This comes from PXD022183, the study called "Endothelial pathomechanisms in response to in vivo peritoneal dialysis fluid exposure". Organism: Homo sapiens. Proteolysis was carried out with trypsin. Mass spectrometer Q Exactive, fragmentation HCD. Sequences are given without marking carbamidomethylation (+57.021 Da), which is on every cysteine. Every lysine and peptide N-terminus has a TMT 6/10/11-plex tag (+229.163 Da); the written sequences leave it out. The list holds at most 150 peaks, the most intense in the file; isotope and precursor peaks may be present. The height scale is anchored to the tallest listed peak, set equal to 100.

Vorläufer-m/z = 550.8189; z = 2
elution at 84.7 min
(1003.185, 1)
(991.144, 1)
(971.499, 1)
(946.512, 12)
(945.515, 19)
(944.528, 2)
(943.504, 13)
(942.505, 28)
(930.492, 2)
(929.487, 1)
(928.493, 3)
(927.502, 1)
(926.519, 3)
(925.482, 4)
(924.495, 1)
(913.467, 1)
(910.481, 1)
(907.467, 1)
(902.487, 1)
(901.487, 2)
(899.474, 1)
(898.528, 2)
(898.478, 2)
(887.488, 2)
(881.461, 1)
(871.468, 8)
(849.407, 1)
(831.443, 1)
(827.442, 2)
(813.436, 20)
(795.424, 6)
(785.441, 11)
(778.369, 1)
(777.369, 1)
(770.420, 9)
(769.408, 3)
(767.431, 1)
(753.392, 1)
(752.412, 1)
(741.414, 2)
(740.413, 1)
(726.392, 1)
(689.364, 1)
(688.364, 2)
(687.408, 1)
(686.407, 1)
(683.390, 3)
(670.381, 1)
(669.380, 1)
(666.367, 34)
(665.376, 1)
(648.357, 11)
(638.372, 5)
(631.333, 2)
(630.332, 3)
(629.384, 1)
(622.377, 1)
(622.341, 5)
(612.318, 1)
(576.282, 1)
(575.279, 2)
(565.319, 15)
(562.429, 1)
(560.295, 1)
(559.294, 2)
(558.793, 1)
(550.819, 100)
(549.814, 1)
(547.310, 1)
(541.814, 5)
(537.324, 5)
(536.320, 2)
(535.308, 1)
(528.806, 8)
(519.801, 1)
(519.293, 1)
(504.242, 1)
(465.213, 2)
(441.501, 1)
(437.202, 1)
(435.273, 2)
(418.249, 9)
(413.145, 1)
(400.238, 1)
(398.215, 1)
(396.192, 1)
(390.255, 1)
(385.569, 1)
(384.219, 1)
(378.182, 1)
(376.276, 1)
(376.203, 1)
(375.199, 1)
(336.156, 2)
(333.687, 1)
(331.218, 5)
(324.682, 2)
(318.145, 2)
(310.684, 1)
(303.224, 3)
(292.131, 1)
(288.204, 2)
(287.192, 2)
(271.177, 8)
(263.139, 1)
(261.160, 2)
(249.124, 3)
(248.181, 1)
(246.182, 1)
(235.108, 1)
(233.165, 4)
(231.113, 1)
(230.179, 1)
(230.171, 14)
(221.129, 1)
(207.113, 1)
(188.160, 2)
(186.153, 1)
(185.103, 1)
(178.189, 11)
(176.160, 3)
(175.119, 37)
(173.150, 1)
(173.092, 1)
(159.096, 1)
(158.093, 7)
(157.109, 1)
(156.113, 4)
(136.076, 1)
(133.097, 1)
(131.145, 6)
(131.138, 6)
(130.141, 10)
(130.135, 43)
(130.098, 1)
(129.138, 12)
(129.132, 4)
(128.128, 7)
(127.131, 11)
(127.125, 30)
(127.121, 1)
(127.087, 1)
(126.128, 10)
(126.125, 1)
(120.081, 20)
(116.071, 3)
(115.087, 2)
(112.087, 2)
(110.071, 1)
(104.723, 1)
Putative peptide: TSFTFLR
P(correct): 99%
Chemical formula: C49[13C]4H82N11[15N]O13 | Precursor mass error: +0.3 ppm | Share of listed intensity explained: 71% | Backbone bonds with an ion: 6 of 6 | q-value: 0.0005 | Taxon: Homo sapiens | Precursor neutral mass: 1099.623 Da
Marked peaks:
y1 175.119
y2 288.204
y3 435.273
y4 536.320
y5 683.390
y6 770.420
b1 331.218
b2 418.249
b3 565.319
b4 666.367
b5 813.436
b6 926.519
y1-H2O 157.109
y1-NH3 158.093
y2-NH3 271.177
y4-NH3 519.293
y5-H2O 665.376
y5-NH3^2+ 333.687
y6-H2O 752.412
y6-NH3 753.392
b2-H2O 400.238
b3-H2O 547.310
b4-H2O 648.357
b5-H2O 795.424
a1 303.224
a2 390.255
a3 537.324
a4 638.372
a5 785.441
a6 898.528
precursor-H2O^2+ 541.814
precursor^2+ 550.819
SF-CO internal 207.113
FT-CO internal 221.129
FT-H2O internal 231.113
FL-CO internal 233.165
SF internal 235.108
FT internal 249.124
FL internal 261.160
SFT-H2O internal 318.145
SFT internal 336.156
FTF-H2O internal 378.182
FTF internal 396.192
immonium R-NH3 112.087
immonium F 120.081
whole tag 230.171
tag reporter 126.125
tag reporter 126.128
tag reporter 127.121
tag reporter 127.125
tag reporter 127.131
tag reporter 128.128
tag reporter 129.132
tag reporter 129.138
tag reporter 130.135
tag reporter 130.141
tag reporter 131.138
tag reporter 131.145
y1-NH3 isotope 159.096